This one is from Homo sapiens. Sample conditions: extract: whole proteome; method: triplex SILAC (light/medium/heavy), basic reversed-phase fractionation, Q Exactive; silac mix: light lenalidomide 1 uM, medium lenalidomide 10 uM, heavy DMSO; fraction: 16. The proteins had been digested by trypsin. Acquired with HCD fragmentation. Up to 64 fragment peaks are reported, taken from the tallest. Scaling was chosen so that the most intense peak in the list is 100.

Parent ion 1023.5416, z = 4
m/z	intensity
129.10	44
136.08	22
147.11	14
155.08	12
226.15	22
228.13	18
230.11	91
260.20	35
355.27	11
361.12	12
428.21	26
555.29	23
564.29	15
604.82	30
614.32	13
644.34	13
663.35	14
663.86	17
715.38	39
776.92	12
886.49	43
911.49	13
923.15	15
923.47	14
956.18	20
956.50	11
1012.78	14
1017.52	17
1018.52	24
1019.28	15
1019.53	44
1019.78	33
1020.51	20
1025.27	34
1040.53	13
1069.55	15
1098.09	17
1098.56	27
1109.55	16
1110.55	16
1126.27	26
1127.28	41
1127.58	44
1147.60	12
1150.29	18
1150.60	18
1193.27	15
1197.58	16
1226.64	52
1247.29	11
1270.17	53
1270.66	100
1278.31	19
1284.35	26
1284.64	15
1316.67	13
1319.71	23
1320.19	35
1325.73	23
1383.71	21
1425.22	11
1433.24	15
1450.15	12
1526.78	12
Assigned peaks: {"147.11": "y1", "260.20": "y2", "886.49": "y8", "1017.52": "y9", "1098.09": "y20^2", "1147.60": "y21^2", "1270.17": "y24^2", "1319.71": "y25^2", "1383.71": "y26^2", "1433.24": "y27^2", "1126.27": "y32^3", "355.27": "b3", "644.34": "b5", "715.38": "b6", "911.49": "b8", "1040.53": "b9", "1127.58": "b10", "564.29": "b10^2", "1226.64": "b11", "1325.73": "b12", "663.35": "b12^2", "776.92": "b14^2", "1425.22": "b27^2", "129.10": "y1-H2O", "1109.55": "b10-H2O", "1110.55": "b10-NH3", "555.29": "b10-H2O^2", "604.82": "b11-H2O^2", "1019.28": "precursor-NH3^4", "226.15": "int PK", "228.13": "int VQ", "361.12": "int C(+57.02)EA", "663.86": "b12^2 M+1", "1019.53": "precursor-NH3^4 M+1", "1019.78": "precursor-NH3^4 M+2", "1270.66": "y24^2 M+1"}
Best hit: KILC(+57.02)EAPVESVVQVSGTVISRPAGQENPKMPTGEIEIK
Assignment confidence: 90%
Modified residues: carbamidomethylation on C4 | Molecular formula: C177H300N48O58S2 | Mass error: -1.7 ppm | Intensity explained: 60% | Bond coverage: 17 of 37 | Protein's organism: Homo sapiens | Observed mass: 4090.137 Da | Order not fixed by the main ion series: K1-L3, C4-E5, P7-V8, S15-T17, I19-N27, P28-K29, P31-E36